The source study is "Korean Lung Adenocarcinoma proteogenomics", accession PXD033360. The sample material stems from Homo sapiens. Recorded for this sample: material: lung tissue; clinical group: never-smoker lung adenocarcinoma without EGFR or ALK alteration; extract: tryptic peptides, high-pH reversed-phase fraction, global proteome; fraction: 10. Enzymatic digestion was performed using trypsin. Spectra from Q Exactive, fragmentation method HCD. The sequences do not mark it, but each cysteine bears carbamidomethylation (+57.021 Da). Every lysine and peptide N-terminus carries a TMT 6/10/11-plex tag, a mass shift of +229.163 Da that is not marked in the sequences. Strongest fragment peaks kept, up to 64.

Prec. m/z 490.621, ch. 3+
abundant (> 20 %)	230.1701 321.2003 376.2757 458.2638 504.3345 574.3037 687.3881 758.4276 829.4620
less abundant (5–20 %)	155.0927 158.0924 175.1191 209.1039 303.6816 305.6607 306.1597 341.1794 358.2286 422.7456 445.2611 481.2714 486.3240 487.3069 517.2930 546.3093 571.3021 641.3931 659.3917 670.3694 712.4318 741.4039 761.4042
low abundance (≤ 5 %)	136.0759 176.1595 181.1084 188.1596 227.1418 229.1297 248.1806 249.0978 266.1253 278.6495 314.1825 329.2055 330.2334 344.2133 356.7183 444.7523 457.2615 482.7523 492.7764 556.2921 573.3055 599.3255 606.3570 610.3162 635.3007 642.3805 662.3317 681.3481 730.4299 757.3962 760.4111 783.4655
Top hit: QSELAAHQK
Reliability: high, 99%
Molecular formula: C58[13C]8H110N16[15N]2O19; Calculated monoisotopic mass: 1468.8404 Da; Intensity explained: 63%; Backbone bonds with an ion: 8 of 8; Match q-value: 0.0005; Specificity: one end was not made by the enzyme
Marked peaks:
  181.1084 int AH-CO
  209.1039 int AH
  230.1701 tag ion
  266.1253 int HQ
  321.2003 y3++
  330.2334 a1
  356.7183 y4++
  358.2286 b1
  376.2757 y1
  445.2611 b2
  486.3240 y2-H2O
  487.3069 y2-NH3
  504.3345 y2
  546.3093 a3
  556.2921 b3-H2O
  574.3037 b3
  641.3931 y3
  659.3917 a4
  687.3881 b4
  712.4318 y4
  730.4299 a5
  741.4039 b5-NH3
  758.4276 b5
  783.4655 y5
  829.4620 b6